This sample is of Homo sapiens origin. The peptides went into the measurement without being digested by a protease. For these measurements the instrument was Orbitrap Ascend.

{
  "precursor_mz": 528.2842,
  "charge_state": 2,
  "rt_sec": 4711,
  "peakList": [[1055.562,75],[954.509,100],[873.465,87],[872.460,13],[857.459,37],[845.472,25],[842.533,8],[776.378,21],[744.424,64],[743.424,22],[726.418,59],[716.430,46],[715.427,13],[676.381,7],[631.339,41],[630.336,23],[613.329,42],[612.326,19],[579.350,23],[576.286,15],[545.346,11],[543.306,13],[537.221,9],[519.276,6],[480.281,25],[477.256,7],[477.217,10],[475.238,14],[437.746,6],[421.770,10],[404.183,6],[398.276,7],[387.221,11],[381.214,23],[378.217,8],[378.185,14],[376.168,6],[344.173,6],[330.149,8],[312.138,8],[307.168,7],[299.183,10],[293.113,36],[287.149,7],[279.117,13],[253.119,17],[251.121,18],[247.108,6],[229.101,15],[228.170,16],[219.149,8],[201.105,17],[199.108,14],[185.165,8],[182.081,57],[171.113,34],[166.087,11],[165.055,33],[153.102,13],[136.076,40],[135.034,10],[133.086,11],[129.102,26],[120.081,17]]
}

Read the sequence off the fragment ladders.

Neutral mass 1054.554 Da (precursor m/z 528.2842, 2+).

With water plus a proton (19.018) as the starting point, the y ladder from the C-terminus reads:
y1 182.081: +163.063 = Y
y2 253.119: +71.038 = A
y3 381.214: +128.095 = K
y4 480.281: +99.067 = V
y5 579.350: +99.069 = V
y6 726.418: +147.068 = F
y7 857.459: +131.041 = M
y8 954.509: +97.050 = P
MH+ minus the last y ion: 101.05 = T

Take a proton (1.007) as the start and read the b series from the N-terminus:
b2 199.108: +198.101 = a gap consistent with P + T
b3 330.149: +131.041 = M
b4 477.217: +147.068 = F
b5 576.286: +99.069 = V

The matching sequence is TPMFVVKAY, which has a calculated mass of 1054.552 Da.

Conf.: near certain, 99%
Fragment matches: 182.081 -> y1, 253.119 -> y2, 381.214 -> y3, 480.281 -> y4, 579.350 -> y5, 726.418 -> y6, 857.459 -> y7, 954.509 -> y8, 199.108 -> b2, 330.149 -> b3, 477.217 -> b4, 576.286 -> b5, 437.746 -> b8(2+), 312.138 -> b3-H2O, 171.113 -> a2, 519.276 -> parent-H2O(2+), 1055.562 -> parent, 376.168 -> int. PMF, 378.185 -> int. MFV, 398.276 -> int. VVKA, 475.238 -> int. PMFV, 477.256 -> int. MFVV, 120.081 -> imm F, 136.076 -> imm Y
Likely interfering peptide: RAAPFSLEY, charge 2, m/z 527.27; its peaks: 299.183 -> b3, 543.306 -> b5, 630.336 -> b6, 743.424 -> b7, 872.460 -> b8